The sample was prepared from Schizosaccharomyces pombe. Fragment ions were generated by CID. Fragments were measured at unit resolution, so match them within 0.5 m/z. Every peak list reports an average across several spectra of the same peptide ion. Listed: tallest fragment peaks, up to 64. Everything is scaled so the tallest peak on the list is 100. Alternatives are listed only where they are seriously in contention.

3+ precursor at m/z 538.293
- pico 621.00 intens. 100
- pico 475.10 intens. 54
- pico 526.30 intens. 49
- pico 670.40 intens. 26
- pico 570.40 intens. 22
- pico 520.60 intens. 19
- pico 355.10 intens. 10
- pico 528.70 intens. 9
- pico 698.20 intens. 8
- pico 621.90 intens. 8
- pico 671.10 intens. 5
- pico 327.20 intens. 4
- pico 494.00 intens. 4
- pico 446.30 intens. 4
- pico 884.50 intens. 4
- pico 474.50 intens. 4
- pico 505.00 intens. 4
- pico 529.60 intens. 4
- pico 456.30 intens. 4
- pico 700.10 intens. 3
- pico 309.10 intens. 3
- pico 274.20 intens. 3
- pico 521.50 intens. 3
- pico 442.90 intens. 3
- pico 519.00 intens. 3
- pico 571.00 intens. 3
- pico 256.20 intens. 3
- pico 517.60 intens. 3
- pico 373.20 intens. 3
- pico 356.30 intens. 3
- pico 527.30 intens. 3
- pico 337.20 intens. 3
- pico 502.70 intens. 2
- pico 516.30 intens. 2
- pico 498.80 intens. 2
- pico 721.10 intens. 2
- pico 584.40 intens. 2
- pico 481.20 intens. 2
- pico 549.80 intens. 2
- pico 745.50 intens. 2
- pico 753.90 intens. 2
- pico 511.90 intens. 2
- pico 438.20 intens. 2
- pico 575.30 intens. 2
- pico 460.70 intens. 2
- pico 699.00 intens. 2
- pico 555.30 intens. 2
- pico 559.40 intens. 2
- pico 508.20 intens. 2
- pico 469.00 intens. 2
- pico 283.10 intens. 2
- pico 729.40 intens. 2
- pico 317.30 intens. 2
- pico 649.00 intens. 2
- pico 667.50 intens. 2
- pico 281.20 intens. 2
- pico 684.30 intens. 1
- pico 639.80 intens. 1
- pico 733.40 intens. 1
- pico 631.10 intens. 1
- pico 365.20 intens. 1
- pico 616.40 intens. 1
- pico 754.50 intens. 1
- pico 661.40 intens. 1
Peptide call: DGTVTVRPEVLEAAR
Conf.: almost certain
Also possible: none in contention
Monoisotopic mass: 1611.8580 Da; Share of listed intensity explained: 59%; Protein: Threonine synthase (thrc, Q42598); Protein positions: 377-391; Order not shown by the fragments: D1-G2, P8-L11, E12-R15
Fragment annotation: 256.20 b3-18; 274.20 b3; 355.10 b4-18; 356.30 b4-18 M+1; 373.20 b4; 442.90 y8^2; 456.30 b5-18; 475.10 y13-18^3; 520.60 y9^2; 570.40 y10^2; 584.40 b11^2; 621.00 y11^2; 670.40 y12^2; 721.10 y13^2; 884.50 y8